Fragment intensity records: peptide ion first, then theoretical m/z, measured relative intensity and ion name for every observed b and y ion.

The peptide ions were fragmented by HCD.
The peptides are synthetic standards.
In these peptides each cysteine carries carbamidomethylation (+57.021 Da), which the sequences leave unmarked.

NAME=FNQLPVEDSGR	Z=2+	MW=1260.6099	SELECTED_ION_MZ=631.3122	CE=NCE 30
         m/z         相対強度           帰属
      759.36          100           y7
      390.18           28           b3
      872.45           14           y8
      262.12           12           b2
      319.17            7           y3
      380.19            5         y7^2
      503.26            5           b4
     1000.51            5           y9
      434.20            3           y4
      563.24            3           y5
      662.31            2           y6
      175.12            1           y1

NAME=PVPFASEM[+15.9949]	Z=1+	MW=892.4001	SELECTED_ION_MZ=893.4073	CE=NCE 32
         m/z         相対強度           帰属
      697.29          100           y6
      166.05           20           y1
      382.13           19           y3
      197.13           18           b2
      453.16           18           y4
      512.29           10           b5
      295.10            9           y2
      600.23            7           y5
      294.18            6           b3
      441.25            6           b4
      599.32            4           b6
      796.35            4           y7
      728.36            3           b7

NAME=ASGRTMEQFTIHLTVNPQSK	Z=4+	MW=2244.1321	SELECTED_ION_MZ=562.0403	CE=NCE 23
         m/z         相対強度           帰属
      696.36          100        y18^3
      725.37           88        y19^3
      692.88           65        y12^2
      558.29           53        b15^3
      619.35           29        y11^2
      756.91           29        y13^2
      159.08           24           b2
      431.20           24         b8^2
      367.17           18         b7^2
      733.33           18           b7
      459.26           12           y4
      512.28           12         y9^2
      573.30           12           y5
      604.29           12           b6
      672.37           12           y6
      736.87           12        b13^2
      773.42           12           y7
      787.39           12        b14^2
      821.43           12        y14^2
      861.39           12           b8

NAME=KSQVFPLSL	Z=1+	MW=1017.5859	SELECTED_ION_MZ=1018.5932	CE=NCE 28
         m/z         相対強度           帰属
      590.33          100           b5
      576.34           27           y5
      800.47           24           b7
      429.27           21           y4
      887.50           18           b8
      443.26           14           b4
      344.19            5           b3
      687.38            4           b6
      216.13            1           b2
      803.47            1           y7
      890.50            1           y8

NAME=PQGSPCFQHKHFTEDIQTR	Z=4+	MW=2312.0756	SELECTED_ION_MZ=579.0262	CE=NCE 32
         m/z         相対強度           帰属
      648.64          100        y15^3
      761.38           77           y6
      862.43           68           y7
      632.34           63           y5
      226.12           61           b2
      517.31           55           y4
      404.23           47           y3
      573.78           31         y9^2
      706.36           31        y11^2
     1009.49           31           y8
      972.46           29        y15^2
     1146.55           27           y9
      370.17           26           b4
      696.66           26        y17^3
      843.92           24        y13^2
      637.83           16        y10^2
      923.94           16        y14^2
      599.60           15        b15^3
      627.26           15           b6
      677.65           15        y16^3
      175.12           13           y1
      276.17           13           y2
      484.56           11        b12^3
      561.26           11        b14^3
      637.29           11        b16^3
      739.35           10        y18^3
      770.39           10        y12^2
      584.27            8        b10^2
      283.14            6           b3
      471.24            6        y11^3
      898.89            6        b15^2
     1015.98            6        y16^2
      467.22            5           b5
      616.29            5        y14^3
      652.80            5        b11^2
     1044.49            5        y17^2
     1274.65            5          y10
      562.95            3        y13^3
      726.34            3        b12^2

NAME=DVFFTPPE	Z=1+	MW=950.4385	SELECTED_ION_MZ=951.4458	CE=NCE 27
         m/z         相対強度           帰属
      342.17          100           y3
      443.21            8           y4
      245.11            6           y2
      362.17            6           b3
      610.29            5           b5
      509.24            4           b4
      215.10            2           b2
      707.34            1           b6

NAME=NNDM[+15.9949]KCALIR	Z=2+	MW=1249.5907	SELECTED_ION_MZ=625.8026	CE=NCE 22
         m/z         相対強度           帰属
      632.35          100           y5
      454.25           86         y7^2
      511.76           84         y8^2
      568.78           83         y9^2
      175.12           79           y1
      344.12           44           b3
     1076.49           41           b9
      907.49           40           y7
      229.09           39           b2
      288.20           35           y2
     1022.51           31           y8
      760.45           30           y6
      491.16           28           b4
      472.32           25           y4
      401.29           23           y3
      619.25           19           b5
      963.40           13           b8

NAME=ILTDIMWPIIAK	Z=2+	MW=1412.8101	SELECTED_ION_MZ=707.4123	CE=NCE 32
         m/z         相対強度           帰属
      541.37          100           y5
     1187.65           61          y10
      727.45           60           y6
      227.18           57           b2
      858.49           54           y7
      443.25           28           b4
     1086.60           23           y9
      971.57           21           y8
      218.15           20           y2
      331.23           20           y3
      328.22            9           b3
      147.11            7           y1
     1300.73            7          y11
      556.33            4           b5
      970.51            3           b8
      444.32            2           y4
      687.37            2           b6
      873.45            2           b7

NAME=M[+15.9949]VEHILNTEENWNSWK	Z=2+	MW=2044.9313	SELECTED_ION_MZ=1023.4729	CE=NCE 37
         m/z         相対強度           帰属
      513.21          100           b4
      376.15           52           b3
      333.19           48           y2
      420.22           45           y3
      534.27           45           y4
      626.30           37           b5
      247.11           36           b2
      147.11           31           y1
      720.35           26           y5
     1420.65           21          y11
      739.38           18           b6
      834.39           16           y6
     1307.57           13          y10
      963.43           12           y7
      853.42           11           b7
     1193.52           10           y9
     1326.60            9          b11
     1533.73            8          y12
     1092.47            6           y8
     1083.51            5           b9
     1212.56            5          b10
      954.47            4           b8

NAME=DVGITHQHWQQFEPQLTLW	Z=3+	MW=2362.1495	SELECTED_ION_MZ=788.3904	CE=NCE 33
         m/z         相対強度           帰属
      803.87          100        b13^2
      205.10           81           y1
      318.18           46           y2
      665.82           32        b11^2
      739.35           25        b12^2
      916.43           24        b15^2
      272.12           12           b3
      852.40           12        b14^2
      601.79           11        b10^2
      888.43           10           b8
     1202.57            8          b10
      215.10            7           b2
      751.37            7           b7
     1074.51            7           b9
      623.31            4           b6
      972.97            4        b16^2
     1330.63            4          b11
      385.21            3           b4
      486.26            3           b5
      419.23            2           y3
      537.76            2         b9^2
     1023.50            2        b17^2
     1046.52            2        y16^2
      757.42            1           y6

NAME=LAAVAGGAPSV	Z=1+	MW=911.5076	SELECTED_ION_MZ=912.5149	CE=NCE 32
         m/z         相対強度           帰属
      302.17          100           y3
      256.17           83           b3
      487.25           70           y6
      426.27           66           b5
      611.35           23           b8
      355.23           21           b4
      483.29           18           b6
      540.31           17           b7
      185.13           13           b2
      657.36            8           y8
      205.12            6           y2

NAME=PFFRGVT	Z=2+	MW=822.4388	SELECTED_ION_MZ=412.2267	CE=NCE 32
         m/z         相対強度           帰属
      726.39          100           y6
      579.32           56           y5
      120.07           10           y1
      432.26            8           y4
      245.13            4           b2
      605.32            4           b5
      704.39            4           b6
      303.16            3         b5^2
      352.70            3         b6^2
      274.65            2         b4^2